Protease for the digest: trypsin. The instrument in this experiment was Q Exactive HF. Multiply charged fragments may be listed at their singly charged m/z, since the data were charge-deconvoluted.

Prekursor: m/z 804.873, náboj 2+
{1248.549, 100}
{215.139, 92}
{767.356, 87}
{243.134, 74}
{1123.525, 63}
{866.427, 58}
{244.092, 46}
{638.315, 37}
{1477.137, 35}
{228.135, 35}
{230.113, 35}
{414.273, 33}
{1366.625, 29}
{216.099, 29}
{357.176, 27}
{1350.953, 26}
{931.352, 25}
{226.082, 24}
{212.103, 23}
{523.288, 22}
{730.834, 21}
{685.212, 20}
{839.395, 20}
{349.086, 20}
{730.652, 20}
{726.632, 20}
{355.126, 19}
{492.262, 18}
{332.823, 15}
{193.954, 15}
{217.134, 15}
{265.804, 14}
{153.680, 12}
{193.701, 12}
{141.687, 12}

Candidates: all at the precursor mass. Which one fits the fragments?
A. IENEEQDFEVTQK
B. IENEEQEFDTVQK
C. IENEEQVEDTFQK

Answer: C

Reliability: 0.99
Ion assignments: y4 at 523.288, y5 at 638.315, y6 at 767.356, y7 at 866.427, y9 at 1123.525, y11 at 1366.625, b2 at 243.134, b3 at 357.176, a2 at 215.139, int EN-CO at 216.099, int EN-H2O at 226.082, int QV at 228.135, int EN at 244.092